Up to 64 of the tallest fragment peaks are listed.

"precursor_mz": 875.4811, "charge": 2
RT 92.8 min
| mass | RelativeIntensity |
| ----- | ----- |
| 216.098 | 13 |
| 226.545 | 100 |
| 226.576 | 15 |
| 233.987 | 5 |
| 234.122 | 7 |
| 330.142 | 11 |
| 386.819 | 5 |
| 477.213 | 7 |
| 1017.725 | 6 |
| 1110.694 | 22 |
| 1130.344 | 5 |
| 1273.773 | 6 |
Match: TNNFYPLGLTLNVVGK - strong, 90%
Modified residues: none | Calculated monoisotopic mass: 1748.9461 Da | Backbone bonds with an ion: 4 of 15 | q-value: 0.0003 | Order taken from the database: T1-N2, P6-K16
Assigned peaks: y11 = 1110.694, y12 = 1273.773, b2 = 216.098, b3 = 330.142, b4 = 477.213

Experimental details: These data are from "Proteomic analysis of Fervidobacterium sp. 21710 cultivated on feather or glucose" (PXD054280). Experimental condition: organism: Fervidobacterium sp; strain: DSM 21710; genome: CP126500. enzyme=trypsin. The mass spectrometer was Orbitrap Exploris 480.